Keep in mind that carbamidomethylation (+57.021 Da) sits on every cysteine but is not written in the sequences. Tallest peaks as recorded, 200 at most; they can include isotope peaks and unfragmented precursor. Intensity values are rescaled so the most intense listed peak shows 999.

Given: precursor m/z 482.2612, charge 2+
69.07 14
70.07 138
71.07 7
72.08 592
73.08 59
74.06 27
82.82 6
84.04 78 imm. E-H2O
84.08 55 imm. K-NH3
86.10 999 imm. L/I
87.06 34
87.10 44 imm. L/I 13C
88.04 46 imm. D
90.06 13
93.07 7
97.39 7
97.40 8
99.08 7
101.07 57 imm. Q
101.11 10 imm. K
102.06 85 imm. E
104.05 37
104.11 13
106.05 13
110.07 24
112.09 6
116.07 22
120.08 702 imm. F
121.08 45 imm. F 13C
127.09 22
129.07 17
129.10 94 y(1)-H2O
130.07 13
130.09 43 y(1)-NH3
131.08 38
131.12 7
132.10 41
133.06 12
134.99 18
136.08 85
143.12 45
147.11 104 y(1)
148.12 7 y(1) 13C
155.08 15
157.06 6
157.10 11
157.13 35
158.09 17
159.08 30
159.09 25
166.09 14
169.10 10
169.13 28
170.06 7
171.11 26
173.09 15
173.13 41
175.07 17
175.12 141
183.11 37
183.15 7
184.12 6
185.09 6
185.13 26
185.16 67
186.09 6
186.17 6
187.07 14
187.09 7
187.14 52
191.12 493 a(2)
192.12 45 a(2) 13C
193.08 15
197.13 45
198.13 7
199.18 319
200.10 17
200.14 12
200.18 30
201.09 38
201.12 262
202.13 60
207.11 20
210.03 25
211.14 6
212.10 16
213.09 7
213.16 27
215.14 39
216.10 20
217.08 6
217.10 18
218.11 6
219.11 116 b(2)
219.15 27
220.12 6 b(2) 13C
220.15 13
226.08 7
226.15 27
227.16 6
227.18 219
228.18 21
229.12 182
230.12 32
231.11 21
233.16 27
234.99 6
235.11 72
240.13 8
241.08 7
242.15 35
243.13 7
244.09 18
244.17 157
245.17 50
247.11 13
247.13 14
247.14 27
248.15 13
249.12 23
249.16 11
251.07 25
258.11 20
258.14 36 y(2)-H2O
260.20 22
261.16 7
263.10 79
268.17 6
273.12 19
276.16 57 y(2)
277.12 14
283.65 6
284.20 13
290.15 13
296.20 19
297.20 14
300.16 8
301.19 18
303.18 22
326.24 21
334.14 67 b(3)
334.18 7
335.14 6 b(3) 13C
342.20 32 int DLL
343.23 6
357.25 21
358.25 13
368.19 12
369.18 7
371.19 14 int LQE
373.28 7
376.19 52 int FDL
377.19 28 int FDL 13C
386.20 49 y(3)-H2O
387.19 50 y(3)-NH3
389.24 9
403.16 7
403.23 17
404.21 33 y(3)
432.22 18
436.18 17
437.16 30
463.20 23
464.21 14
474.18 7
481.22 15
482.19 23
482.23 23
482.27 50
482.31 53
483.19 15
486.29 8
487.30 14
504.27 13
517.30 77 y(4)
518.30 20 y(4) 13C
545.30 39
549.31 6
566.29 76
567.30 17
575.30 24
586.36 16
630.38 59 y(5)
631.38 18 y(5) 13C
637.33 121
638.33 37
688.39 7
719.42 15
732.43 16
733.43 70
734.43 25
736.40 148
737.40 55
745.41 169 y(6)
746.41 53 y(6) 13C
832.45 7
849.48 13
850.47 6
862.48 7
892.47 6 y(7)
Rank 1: AFDLLQEK, secure
Chemical formula: C44H70N10O14
Theoretical neutral mass: 962.5073 Da
Precursor error: +0.6 ppm
Intensity explained: 41%
Bonds covered: 7 of 7
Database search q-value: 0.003
Protein: Tetraspanin (PLOB_00030644, A0ABN8S4A3)
Observed mass: 962.508 Da
Order not shown by the fragments: none

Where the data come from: The sample under study is from Porites lobata. Recorded for this sample: material: coral fragment; extract: host S9 post-mitochondrial protein fraction, tryptic digest. Proteins were proteolysed with trypsin. Tandem mass spectra were obtained on Q Exactive by means of HCD fragmentation.